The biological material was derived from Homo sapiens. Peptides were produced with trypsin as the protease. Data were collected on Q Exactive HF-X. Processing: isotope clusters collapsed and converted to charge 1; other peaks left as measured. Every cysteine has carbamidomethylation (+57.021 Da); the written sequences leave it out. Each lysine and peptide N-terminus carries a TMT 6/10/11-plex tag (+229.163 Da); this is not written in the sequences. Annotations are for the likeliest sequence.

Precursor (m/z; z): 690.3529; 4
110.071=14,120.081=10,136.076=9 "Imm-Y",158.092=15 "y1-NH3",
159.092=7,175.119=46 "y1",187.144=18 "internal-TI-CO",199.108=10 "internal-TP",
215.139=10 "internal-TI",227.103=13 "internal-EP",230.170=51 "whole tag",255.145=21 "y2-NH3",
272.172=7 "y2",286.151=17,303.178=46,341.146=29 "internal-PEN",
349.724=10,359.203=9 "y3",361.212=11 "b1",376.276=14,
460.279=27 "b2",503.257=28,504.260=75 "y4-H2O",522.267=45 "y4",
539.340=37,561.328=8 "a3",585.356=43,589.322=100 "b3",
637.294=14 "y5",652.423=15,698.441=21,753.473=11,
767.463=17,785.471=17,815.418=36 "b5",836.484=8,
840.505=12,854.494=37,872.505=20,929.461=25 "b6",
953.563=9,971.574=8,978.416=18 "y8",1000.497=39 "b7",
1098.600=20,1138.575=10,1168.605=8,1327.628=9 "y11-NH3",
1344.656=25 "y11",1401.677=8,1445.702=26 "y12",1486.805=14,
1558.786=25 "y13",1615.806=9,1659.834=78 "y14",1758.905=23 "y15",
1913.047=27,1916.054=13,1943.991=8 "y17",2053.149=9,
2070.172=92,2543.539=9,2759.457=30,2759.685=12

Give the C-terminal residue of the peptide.
R, that is, arginine.

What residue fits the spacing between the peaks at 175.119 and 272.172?
gap=97.053; residue=proline (P); residue mass=97.053

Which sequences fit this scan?
MVEPENAVTITPLRPEDDYSPR
Match confidence: 99%
Not ruled out: none close

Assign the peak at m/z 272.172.
m/z 272.172 is y2: the last 2 residues (PR), charge 1+.

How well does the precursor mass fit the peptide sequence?
A theoretical m/z of 690.3534 puts the error at -0.8 ppm.